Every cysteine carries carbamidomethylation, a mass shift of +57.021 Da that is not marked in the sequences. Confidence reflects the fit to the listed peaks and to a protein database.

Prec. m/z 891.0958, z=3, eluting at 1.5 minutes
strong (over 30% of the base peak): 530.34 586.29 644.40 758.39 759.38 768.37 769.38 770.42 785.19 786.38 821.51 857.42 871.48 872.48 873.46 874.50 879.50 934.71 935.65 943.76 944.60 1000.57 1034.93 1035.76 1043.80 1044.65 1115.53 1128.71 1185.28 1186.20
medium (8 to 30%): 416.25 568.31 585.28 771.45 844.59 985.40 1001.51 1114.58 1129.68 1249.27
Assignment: NANDGISIAQTTEGALS(+27.99)EINNNLQR
How sure: probable
Modified residues: formylation on S17
Elemental formula: C108H179N35O44
Backbone bonds with an ion: 10 of 24
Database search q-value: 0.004
Measured neutral mass: 2670.266 Da
Stretches of unproven order: N1-I6, S7-Q10, T11-L16, S17-E18
Assigned peaks: y3 = 416.25; y4 = 530.34; b6-NH3 = 568.31; b6 = 585.28; y5 = 644.40; y6 = 758.39; b8-NH3 = 768.37; y15^2 = 844.59; y7 = 871.48; y8 or y18^2 = 1000.57; y9 = 1115.53; b22^2 = 1128.71; b23^2 = 1185.28; b24^2 = 1249.27

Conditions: Protein cleavage by trypsin. The instrument used was LTQ Orbitrap Velos. Low-resolution MS/MS; allow 0.5 m/z on fragment masses.